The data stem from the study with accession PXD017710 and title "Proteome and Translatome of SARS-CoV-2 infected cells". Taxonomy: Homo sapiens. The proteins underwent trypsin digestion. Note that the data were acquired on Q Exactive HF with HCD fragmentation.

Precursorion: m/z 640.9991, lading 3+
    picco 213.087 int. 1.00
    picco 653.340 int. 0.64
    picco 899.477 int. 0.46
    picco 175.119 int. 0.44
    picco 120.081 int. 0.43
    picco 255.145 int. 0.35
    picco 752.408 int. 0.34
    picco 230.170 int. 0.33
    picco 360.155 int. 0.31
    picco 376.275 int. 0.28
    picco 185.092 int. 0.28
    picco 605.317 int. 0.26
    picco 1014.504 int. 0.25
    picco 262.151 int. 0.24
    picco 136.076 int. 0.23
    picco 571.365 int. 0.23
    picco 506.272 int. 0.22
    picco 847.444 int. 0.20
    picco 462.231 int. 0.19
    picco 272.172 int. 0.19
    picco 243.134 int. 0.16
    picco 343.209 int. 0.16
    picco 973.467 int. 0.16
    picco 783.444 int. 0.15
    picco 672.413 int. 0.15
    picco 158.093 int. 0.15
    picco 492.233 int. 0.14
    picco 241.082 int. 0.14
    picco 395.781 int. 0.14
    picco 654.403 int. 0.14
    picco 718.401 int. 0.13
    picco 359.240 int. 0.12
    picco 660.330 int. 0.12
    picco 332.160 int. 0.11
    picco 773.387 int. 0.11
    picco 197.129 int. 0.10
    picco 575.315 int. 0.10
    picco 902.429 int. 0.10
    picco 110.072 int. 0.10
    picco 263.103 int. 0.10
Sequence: [+229.1629]-DM[+15.9949]LLELEEQLAESR
How sure: almost certain
Could also be: none close
Modifications: a TMT 6/10/11-plex tag on the N-terminus and oxidation on M2 | Chemical formula: C78[13C]4H138N19[15N]O30S | From protein: Leucine-rich repeat flightless-interacting protein 1 (LRRFIP1, Q32MZ4) | Location: 197-210 | Protein's organism: Homo sapiens | Observed mass: 1919.975 Da | Order not fixed by the main ion series: D1-M2, L6-Q9, A11-E12
What each peak is:
    picco 213.087 int. 1.00 ?
    picco 653.340 int. 0.64 ?
    picco 899.477 int. 0.46 ?
    picco 175.119 int. 0.44 y1
    picco 120.081 int. 0.43 ?
    picco 255.145 int. 0.35 ?
    picco 752.408 int. 0.34 ?
    picco 230.170 int. 0.33 intact tag
    picco 360.155 int. 0.31 ?
    picco 376.275 int. 0.28 ?
    picco 185.092 int. 0.28 ?
    picco 605.317 int. 0.26 b3
    picco 1014.504 int. 0.25 ?
    picco 262.151 int. 0.24 y2
    picco 136.076 int. 0.23 ?
    picco 571.365 int. 0.23 ?
    picco 506.272 int. 0.22 ?
    picco 847.444 int. 0.20 b5
    picco 462.231 int. 0.19 y4
    picco 272.172 int. 0.19 ?
    picco 243.134 int. 0.16 ?
    picco 343.209 int. 0.16 ?
    picco 973.467 int. 0.16 ?
    picco 783.444 int. 0.15 b5-CH4SO
    picco 672.413 int. 0.15 ?
    picco 158.093 int. 0.15 y1-NH3
    picco 492.233 int. 0.14 b2
    picco 241.082 int. 0.14 ?
    picco 395.781 int. 0.14 ?
    picco 654.403 int. 0.14 b4-CH4SO
    picco 718.401 int. 0.13 b4
    picco 359.240 int. 0.12 ?
    picco 660.330 int. 0.12 ?
    picco 332.160 int. 0.11 ?
    picco 773.387 int. 0.11 ?
    picco 197.129 int. 0.10 ?
    picco 575.315 int. 0.10 y5
    picco 902.429 int. 0.10 ?
    picco 110.072 int. 0.10 ?
    picco 263.103 int. 0.10 ?